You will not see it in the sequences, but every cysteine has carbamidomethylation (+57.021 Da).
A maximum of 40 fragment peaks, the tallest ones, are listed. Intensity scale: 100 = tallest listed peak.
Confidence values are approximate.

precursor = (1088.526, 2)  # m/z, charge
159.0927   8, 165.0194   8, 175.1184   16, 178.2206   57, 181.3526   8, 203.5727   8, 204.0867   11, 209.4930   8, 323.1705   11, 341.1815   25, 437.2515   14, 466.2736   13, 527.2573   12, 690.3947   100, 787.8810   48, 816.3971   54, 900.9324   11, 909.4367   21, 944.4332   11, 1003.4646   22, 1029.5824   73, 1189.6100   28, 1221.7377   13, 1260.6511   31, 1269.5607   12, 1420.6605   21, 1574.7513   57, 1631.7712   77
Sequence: GITSWGPGCACPNKPGVYVR
Assignment confidence: very high
Other candidates: none
Explained intensity: 81%
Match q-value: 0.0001
Precursor neutral mass: 2175.037 Da
Residues the ladder does not order: G1-I2, T3-S4, P7-G8, P12-K14, P15-V17, Y18-V19
Peak identities: 159.0927 imm(W), 175.1184 y1+, 341.1815 b4-H2O+, 437.2515 y3+, 527.2573 b5-H2O+, 690.3947 y6+, 787.8810 y14++, 816.3971 y15++, 900.9324 y16-NH3++, 909.4367 y16++, 944.4332 y17-NH3++, 1003.4646 y18++, 1029.5824 y9+, 1189.6100 y10+, 1260.6511 y11+, 1420.6605 y12+, 1574.7513 y14+, 1631.7712 y15+

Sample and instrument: The sample comes from Macaca mulatta. Sample conditions: material: depleted plasma; health: cortical injury of primary motor cortex; time: 14 days after injury (before second infusion). Protease for the digest: trypsin. Instrument: Orbitrap Fusion Lumos (fragmentation by HCD).